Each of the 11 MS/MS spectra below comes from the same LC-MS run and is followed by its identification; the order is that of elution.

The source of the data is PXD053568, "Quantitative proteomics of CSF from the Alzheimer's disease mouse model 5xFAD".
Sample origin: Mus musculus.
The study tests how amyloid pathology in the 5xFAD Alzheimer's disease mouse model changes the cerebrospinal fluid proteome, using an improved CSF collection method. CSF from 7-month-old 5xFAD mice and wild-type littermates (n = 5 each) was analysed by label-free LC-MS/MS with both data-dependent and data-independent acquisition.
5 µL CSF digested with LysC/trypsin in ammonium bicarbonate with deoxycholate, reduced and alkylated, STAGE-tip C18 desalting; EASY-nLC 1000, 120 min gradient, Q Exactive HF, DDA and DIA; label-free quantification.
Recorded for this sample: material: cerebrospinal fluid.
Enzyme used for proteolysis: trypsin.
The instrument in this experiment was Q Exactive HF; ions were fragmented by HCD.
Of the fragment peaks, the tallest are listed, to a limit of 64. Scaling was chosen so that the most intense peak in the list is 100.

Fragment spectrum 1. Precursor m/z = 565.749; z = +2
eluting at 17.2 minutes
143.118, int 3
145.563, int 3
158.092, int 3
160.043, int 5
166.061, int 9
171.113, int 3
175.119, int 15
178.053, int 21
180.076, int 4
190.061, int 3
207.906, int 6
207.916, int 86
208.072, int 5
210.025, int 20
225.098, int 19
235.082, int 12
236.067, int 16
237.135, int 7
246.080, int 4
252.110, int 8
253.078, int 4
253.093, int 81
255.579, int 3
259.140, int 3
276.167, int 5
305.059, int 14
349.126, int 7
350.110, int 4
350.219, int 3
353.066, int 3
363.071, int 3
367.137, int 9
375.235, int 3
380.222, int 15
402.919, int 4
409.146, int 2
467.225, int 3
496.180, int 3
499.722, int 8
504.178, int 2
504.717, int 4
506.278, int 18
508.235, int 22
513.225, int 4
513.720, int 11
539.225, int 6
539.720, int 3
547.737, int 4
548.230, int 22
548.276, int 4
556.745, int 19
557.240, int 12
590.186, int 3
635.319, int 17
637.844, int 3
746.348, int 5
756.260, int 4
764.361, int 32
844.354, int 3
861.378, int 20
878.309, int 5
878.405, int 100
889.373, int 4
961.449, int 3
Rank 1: DHNEEMVTR (0.99)
Assignments: 158.092 -> y1-NH3; 175.119 -> y1; 225.098 -> a2; 235.082 -> b2-H2O; 252.110 -> HN internal; 253.093 -> b2; 259.140 -> y2-NH3; 276.167 -> y2; 349.126 -> b3-H2O; 350.110 -> b3-NH3; 367.137 -> b3; 375.235 -> y3; 496.180 -> b4; 499.722 -> y8-NH3^2; 504.178 -> NEEM internal; 506.278 -> y4; 508.235 -> y8^2; 556.745 -> precursor-H2O^2; 557.240 -> precursor-NH3^2; 635.319 -> y5; 746.348 -> y6-H2O; 756.260 -> b6; 764.361 -> y6; 861.378 -> y7-NH3; 878.405 -> y7

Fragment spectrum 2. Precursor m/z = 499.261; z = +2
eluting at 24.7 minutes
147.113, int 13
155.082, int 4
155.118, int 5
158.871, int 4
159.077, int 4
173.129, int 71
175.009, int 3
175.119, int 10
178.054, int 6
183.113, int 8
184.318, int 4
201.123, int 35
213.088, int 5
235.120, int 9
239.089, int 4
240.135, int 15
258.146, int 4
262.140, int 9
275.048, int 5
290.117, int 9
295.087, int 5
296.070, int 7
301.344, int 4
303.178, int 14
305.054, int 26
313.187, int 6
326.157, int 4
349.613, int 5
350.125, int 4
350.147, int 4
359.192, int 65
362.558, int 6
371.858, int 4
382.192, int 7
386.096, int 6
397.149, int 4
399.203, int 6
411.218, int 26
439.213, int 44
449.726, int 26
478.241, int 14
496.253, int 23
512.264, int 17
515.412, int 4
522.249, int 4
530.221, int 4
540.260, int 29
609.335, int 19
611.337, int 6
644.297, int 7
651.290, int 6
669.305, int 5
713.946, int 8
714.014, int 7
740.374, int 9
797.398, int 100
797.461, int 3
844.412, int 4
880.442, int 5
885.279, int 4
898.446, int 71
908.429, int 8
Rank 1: VTGMLHPDK (0.99)
Assignments: 147.113 -> y1; 159.077 -> TG internal; 173.129 -> a2; 183.113 -> b2-H2O; 201.123 -> b2; 213.088 -> PD internal; 235.120 -> HP internal; 240.135 -> b3-H2O; 258.146 -> b3; 262.140 -> y2; 290.117 -> TGM internal; 350.147 -> HPD internal; 359.192 -> y3; 382.192 -> MLH internal; 399.203 -> y7^2; 439.213 -> GMLH internal; 449.726 -> y8^2; 478.241 -> y4-H2O; 496.253 -> y4; 609.335 -> y5; 740.374 -> y6; 797.398 -> y7; 880.442 -> y8-H2O; 898.446 -> y8

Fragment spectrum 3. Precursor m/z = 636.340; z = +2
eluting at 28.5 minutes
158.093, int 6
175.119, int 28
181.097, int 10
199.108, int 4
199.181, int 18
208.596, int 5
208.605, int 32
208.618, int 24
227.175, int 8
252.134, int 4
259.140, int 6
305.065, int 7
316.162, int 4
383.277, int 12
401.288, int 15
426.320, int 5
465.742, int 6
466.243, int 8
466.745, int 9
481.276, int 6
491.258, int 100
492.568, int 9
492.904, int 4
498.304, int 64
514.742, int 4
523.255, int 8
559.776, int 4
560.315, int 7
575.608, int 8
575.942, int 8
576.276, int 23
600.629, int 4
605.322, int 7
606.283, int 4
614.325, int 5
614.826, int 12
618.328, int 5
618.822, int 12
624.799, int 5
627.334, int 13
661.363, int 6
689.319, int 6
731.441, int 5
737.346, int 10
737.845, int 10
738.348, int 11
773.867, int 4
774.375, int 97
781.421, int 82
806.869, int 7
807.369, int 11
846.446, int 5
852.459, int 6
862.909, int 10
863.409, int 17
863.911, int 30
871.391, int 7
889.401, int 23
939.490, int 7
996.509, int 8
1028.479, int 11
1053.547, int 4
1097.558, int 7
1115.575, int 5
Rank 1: LLRDPADASGTR (0.99)
Assignments: 158.093 -> y1-NH3; 175.119 -> y1; 199.181 -> a2; 227.175 -> b2; 259.140 -> y2-NH3; 316.162 -> y3-NH3; 383.277 -> b3; 481.276 -> b4-NH3; 491.258 -> y5; 498.304 -> b4; 514.742 -> y10-NH3^2; 523.255 -> y10^2; 606.283 -> y6; 627.334 -> precursor-H2O^2; 774.375 -> y8; 781.421 -> b7; 852.459 -> b8; 871.391 -> y9-H2O; 889.401 -> y9; 939.490 -> b9; 996.509 -> b10; 1028.479 -> y10-NH3; 1097.558 -> b11

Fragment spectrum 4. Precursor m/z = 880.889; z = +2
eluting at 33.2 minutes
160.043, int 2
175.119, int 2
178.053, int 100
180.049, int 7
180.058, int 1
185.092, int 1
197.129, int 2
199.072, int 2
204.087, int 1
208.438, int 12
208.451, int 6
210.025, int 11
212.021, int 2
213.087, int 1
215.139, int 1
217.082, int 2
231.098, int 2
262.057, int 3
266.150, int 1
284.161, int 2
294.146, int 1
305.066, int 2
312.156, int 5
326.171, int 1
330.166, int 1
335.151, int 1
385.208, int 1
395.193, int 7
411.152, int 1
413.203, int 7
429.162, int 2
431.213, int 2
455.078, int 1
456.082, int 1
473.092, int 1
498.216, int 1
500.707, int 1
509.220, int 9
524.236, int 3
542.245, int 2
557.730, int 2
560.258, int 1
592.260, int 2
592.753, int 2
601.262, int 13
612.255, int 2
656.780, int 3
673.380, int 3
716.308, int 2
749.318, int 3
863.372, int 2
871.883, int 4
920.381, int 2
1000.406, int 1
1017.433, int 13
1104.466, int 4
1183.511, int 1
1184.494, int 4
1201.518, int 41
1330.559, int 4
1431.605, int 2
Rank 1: ESLTEPSPGNHNYC(cam)R (0.99)
Assignments: 175.119 -> y1; 185.092 -> PS internal; 197.129 -> LT-H2O internal; 199.072 -> b2-H2O; 213.087 -> TE-H2O internal; 215.139 -> LT internal; 217.082 -> b2; 231.098 -> TE internal; 312.156 -> b3-H2O; 330.166 -> b3; 335.151 -> y2; 413.203 -> b4-H2O; 431.213 -> b4; 498.216 -> y3; 500.707 -> y8-NH3^2; 509.220 -> y8^2; 542.245 -> b5-H2O; 560.258 -> b5; 592.260 -> y10-H2O^2; 592.753 -> y10-NH3^2; 601.262 -> y10^2; 612.255 -> y4; 656.780 -> y11-H2O^2; 716.308 -> y12^2; 749.318 -> y5; 871.883 -> precursor-H2O^2; 920.381 -> y7; 1000.406 -> y8-NH3; 1017.433 -> y8; 1104.466 -> y9; 1183.511 -> y10-H2O; 1184.494 -> y10-NH3; 1201.518 -> y10; 1330.559 -> y11; 1431.605 -> y12

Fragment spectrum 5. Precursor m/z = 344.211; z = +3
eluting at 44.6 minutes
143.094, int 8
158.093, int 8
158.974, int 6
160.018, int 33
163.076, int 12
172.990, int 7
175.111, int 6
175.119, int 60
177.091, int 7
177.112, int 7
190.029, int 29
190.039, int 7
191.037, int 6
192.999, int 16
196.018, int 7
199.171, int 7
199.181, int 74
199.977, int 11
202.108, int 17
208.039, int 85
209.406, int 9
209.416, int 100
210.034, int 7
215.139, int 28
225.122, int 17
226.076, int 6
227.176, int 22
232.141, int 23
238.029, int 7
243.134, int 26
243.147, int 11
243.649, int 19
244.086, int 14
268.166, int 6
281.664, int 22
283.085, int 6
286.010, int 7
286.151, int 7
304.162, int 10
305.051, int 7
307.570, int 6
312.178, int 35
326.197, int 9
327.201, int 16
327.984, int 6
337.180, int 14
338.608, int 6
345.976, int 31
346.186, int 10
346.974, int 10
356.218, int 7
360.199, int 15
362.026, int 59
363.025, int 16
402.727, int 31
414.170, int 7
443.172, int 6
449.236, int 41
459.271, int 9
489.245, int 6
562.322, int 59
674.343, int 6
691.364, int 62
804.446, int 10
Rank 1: LLLELHHR (0.99)
Assignments: 158.093 -> y1-NH3; 175.119 -> y1; 199.181 -> a2; 225.122 -> y3^2; 227.176 -> b2; 281.664 -> y4^2; 312.178 -> y2; 337.180 -> y5-H2O^2; 346.186 -> y5^2; 356.218 -> LLE internal; 402.727 -> y6^2; 449.236 -> y3; 459.271 -> y7^2; 562.322 -> y4; 674.343 -> y5-NH3; 691.364 -> y5; 804.446 -> y6

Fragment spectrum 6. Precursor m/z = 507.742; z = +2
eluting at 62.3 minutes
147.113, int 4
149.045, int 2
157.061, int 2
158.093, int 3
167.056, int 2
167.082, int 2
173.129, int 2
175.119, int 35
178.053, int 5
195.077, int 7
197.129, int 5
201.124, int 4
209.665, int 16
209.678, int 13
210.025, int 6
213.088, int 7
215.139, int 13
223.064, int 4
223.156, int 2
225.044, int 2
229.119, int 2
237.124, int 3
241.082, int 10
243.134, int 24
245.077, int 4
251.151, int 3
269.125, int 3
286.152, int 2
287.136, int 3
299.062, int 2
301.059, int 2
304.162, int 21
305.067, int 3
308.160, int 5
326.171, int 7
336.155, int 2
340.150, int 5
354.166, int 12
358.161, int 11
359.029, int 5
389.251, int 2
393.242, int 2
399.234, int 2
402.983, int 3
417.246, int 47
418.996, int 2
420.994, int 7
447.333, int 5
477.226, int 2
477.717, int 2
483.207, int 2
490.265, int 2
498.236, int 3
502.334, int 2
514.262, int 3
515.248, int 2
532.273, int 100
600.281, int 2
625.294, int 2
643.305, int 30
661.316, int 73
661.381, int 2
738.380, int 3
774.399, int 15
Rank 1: (pyro)-QELEDLER (0.99)
Assignments: 158.093 -> y1-NH3; 175.119 -> y1; 201.124 -> DL-CO internal; 213.088 -> a2; 215.139 -> EL-CO internal; 229.119 -> DL internal; 241.082 -> b2; 243.134 -> EL internal; 245.077 -> ED internal; 286.152 -> y2-H2O; 287.136 -> y2-NH3; 304.162 -> y2; 326.171 -> a3; 336.155 -> b3-H2O; 340.150 -> LED-H2O internal; 354.166 -> b3; 358.161 -> LED internal; 399.234 -> y3-H2O; 417.246 -> y3; 483.207 -> b4; 514.262 -> y4-H2O; 515.248 -> y4-NH3; 532.273 -> y4; 643.305 -> y5-H2O; 661.316 -> y5; 774.399 -> y6

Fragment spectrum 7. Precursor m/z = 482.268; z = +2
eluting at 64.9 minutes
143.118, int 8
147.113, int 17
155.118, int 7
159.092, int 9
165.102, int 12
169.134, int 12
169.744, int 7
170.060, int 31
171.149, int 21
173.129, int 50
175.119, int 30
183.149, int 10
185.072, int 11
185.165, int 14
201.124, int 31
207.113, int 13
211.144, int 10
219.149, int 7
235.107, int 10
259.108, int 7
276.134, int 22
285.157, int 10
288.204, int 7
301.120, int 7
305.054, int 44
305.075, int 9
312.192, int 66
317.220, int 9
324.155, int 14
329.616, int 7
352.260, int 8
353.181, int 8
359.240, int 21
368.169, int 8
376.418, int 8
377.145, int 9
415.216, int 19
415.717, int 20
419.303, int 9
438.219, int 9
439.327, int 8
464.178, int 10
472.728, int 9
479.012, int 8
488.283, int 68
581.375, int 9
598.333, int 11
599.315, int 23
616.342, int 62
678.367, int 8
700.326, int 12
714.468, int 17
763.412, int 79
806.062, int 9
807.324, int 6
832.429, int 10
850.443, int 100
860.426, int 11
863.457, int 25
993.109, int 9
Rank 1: LSFQEALR (0.99)
Assignments: 173.129 -> a2; 175.119 -> y1; 201.124 -> b2; 207.113 -> SF-CO internal; 235.107 -> SF internal; 276.134 -> FQ internal; 288.204 -> y2; 359.240 -> y3; 488.283 -> y4; 598.333 -> y5-H2O; 599.315 -> y5-NH3; 616.342 -> y5; 763.412 -> y6; 832.429 -> y7-H2O; 850.443 -> y7

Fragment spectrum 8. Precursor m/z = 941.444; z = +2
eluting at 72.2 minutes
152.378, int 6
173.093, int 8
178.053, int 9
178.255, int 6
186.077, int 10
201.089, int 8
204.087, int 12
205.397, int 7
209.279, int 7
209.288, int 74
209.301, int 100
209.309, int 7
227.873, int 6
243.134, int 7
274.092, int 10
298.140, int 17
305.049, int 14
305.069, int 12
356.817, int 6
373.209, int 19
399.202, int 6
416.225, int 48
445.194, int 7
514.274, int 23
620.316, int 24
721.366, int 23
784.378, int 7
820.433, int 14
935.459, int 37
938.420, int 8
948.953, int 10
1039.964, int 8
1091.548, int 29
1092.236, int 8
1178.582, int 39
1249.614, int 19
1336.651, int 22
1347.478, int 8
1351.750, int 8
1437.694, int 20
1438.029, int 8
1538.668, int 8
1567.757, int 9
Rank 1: DSLETSASGVDVTGFPSGR (0.99)
Assignments: 243.134 -> LE internal; 298.140 -> b3-H2O; 399.202 -> y4-NH3; 416.225 -> y4; 445.194 -> b4; 620.316 -> y6; 721.366 -> y7; 820.433 -> y8; 935.459 -> y9; 1091.548 -> y11; 1178.582 -> y12; 1249.614 -> y13; 1336.651 -> y14; 1437.694 -> y15

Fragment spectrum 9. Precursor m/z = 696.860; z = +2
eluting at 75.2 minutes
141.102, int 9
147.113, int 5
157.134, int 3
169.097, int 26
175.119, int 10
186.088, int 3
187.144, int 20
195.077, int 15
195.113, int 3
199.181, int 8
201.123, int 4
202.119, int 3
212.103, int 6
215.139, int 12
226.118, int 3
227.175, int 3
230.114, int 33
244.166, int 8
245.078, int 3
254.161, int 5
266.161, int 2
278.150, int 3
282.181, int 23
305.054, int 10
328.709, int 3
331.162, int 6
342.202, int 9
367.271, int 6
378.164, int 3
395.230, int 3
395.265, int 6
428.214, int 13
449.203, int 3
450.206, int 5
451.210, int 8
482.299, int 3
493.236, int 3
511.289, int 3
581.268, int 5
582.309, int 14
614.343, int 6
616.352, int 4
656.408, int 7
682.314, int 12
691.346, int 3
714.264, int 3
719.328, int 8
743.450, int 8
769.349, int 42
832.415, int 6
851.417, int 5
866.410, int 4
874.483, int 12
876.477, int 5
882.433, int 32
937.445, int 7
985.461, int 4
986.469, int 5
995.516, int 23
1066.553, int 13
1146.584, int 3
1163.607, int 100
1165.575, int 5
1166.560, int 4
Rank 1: TQPALLSTFSGDR (0.99)
Assignments: 141.102 -> PA-CO internal; 169.097 -> PA internal; 175.119 -> y1; 199.181 -> LL-CO internal; 201.123 -> LS internal; 202.119 -> a2; 212.103 -> b2-H2O; 226.118 -> QP internal; 227.175 -> LL internal; 230.114 -> b2; 282.181 -> PAL internal; 395.265 -> PALL internal; 482.299 -> PALLS internal; 511.289 -> b5; 581.268 -> y5; 582.309 -> y11^2; 682.314 -> y6; 769.349 -> y7; 882.433 -> y8; 995.516 -> y9; 1066.553 -> y10; 1146.584 -> y11-NH3; 1163.607 -> y11

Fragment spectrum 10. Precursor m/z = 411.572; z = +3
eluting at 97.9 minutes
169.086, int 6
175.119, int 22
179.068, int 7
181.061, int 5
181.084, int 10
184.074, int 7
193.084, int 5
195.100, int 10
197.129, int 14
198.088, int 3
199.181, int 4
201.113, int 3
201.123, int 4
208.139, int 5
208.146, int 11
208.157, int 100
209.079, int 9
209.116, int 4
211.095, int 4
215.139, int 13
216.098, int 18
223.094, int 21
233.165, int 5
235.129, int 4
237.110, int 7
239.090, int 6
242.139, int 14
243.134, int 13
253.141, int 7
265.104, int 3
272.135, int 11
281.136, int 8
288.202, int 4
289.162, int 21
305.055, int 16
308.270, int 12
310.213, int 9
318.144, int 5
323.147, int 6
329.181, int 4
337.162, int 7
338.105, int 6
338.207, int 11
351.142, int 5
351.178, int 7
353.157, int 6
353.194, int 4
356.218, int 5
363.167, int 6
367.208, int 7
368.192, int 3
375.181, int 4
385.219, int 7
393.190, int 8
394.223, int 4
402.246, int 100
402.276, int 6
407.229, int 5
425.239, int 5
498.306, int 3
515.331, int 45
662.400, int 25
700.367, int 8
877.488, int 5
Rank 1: ELISQFLLNR (0.99)
Assignments: 175.119 -> y1; 198.088 -> SQ-H2O internal; 201.123 -> IS internal; 215.139 -> a2; 216.098 -> SQ internal; 243.134 -> b2; 272.135 -> y2-NH3; 289.162 -> y2; 329.181 -> ISQ internal; 338.207 -> b3-H2O; 356.218 -> b3; 363.167 -> SQF internal; 385.219 -> y3-NH3; 402.246 -> y3; 425.239 -> b4-H2O; 498.306 -> y4-NH3; 515.331 -> y4; 662.400 -> y5; 700.367 -> b6-H2O; 877.488 -> y7

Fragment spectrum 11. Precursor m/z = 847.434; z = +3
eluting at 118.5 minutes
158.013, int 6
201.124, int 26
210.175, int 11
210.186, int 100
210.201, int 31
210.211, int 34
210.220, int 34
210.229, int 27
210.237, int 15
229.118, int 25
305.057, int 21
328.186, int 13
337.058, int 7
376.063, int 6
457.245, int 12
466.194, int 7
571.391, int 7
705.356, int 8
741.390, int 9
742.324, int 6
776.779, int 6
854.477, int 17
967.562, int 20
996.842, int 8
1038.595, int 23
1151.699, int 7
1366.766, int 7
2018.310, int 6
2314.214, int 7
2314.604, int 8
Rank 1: DLVSPEDFDGVTNLALINAVYFK (0.90)
Assignments: 201.124 -> a2; 229.118 -> b2; 328.186 -> b3; 457.245 -> y3; 741.390 -> y6; 854.477 -> y7; 967.562 -> y8; 1038.595 -> y9; 1366.766 -> y12